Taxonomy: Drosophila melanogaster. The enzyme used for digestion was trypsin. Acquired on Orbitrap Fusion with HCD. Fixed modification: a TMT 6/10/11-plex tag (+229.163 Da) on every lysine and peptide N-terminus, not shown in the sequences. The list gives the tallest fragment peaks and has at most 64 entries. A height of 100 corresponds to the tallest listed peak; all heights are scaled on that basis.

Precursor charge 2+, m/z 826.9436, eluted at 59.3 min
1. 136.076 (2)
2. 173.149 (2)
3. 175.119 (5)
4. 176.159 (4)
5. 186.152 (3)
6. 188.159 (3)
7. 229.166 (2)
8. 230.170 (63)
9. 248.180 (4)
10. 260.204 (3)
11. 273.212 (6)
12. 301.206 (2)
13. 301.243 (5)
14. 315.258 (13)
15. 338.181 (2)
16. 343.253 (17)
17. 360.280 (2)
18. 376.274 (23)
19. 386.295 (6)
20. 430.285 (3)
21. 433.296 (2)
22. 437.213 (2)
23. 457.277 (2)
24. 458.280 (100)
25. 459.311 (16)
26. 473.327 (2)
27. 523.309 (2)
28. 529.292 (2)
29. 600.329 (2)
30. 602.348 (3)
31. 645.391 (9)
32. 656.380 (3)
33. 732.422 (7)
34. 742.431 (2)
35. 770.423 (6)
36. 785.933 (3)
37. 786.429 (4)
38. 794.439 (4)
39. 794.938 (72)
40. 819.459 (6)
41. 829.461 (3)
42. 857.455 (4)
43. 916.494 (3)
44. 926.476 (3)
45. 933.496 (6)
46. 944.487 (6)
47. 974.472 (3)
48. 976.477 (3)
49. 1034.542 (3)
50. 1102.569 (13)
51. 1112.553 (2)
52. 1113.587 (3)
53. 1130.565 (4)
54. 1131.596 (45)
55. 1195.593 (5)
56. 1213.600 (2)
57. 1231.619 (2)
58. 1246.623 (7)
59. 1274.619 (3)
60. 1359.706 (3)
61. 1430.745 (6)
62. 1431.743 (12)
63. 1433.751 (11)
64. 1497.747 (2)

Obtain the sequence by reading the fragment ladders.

A precursor at m/z 826.9436 with charge 2+ means a neutral mass of 1651.873 Da.

y series, C-terminal residue first, counted from water plus a proton (19.018):
y1 376.274: +357.256 = K(+229.16)
y2 523.309: +147.035 = M(+15.99)
y? 1195.593: +672.284 = a gap (residues unknown)
Gap between the last y ion and the whole peptide (MH+): 457.29 = a gap (could be D + L/I, or E + V, after taking off the terminal +229.16, in either order)

b series, N-terminal end first, starting from the mass of a proton (1.007):
b1 343.253: +342.246 = L/I with the terminal +229.16
b2 458.280: +115.027 = D
b4 656.380: +198.100 = a gap (could be P + T, in either order)
b5 770.423: +114.043 = N
b6 857.455: +87.032 = S
b7 944.487: +87.032 = S
b8 1130.565: +186.078 = W
MH+ - H2O - last b ion: 504.30 = a gap (could be K(+229.16) + M(+15.99), in either order)

The steps fix LD<198.100>NSSWM(ox)K, where a mass stands for residues that they leave open. Leu and Ile weigh the same, so both are written L.

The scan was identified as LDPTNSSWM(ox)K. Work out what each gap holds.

198.100: PT, 198.100 by calculation
Its calculated mass is 1651.865 Da, and the precursor gives 1651.873.

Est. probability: 90%
Explained peaks:
| m/z | ion |
|---|---|
| 458.28 | b2 |
| 794.94 | parent-CH4SO^2 |
| 230.17 | whole tag |
| 1131.60 | y8-CH4SO |
| 376.27 | y1 |
| 343.25 | b1 |
| 459.31 | y2-CH4SO |
| 315.26 | a1 |
| 1102.57 | a8 |
| 645.39 | y3-CH4SO |
| 1246.62 | y9-CH4SO |
| 732.42 | y4-CH4SO |
| 819.46 | y5-CH4SO |
| 944.49 | b7 |
| 770.42 | b5 |
| 933.50 | y6-CH4SO |
| 1195.59 | y8 |
| 857.46 | b6 |
| 1130.57 | b8 |
| 430.29 | a2 |
| 1034.54 | y7-CH4SO |
| 656.38 | b4 |
| 829.46 | a6 |
| 926.48 | b7-H2O |
| 916.49 | a7 |
| 742.43 | a5 |
| 523.31 | y2 |
| 1213.60 | b9-CH4SO |
| 1112.55 | b8-H2O |